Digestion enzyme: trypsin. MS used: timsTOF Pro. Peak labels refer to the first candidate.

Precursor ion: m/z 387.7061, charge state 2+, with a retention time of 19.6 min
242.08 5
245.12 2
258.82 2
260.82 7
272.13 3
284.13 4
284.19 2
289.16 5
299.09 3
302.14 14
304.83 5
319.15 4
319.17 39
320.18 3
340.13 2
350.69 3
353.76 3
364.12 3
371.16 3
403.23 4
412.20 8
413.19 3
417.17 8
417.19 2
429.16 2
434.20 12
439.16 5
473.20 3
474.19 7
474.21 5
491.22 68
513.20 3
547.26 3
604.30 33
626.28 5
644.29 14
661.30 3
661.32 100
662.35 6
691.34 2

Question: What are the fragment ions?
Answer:
* 245.12 = y2-NH3
* 284.19 = b3
* 302.14 = y3-NH3
* 319.17 = y3
* 417.17 = y4-NH3
* 434.20 = y4
* 473.20 = y5-H2O
* 474.19 = y5-NH3
* 491.22 = y5
* 604.30 = y6
* 644.29 = y7-NH3
* 661.32 = y7

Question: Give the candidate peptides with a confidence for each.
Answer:
  LGLGDGSR: 0.99

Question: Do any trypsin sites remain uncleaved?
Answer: There are none.

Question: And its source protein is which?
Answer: 3-mercaptopyruvate sulfurtransferase (CCNA_01492, A0A0H3C879), residues 83 to 90.

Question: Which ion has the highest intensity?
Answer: You are looking at y7 at m/z 661.32, which corresponds to the last 7 residues (GLGDGSR), charge 1+.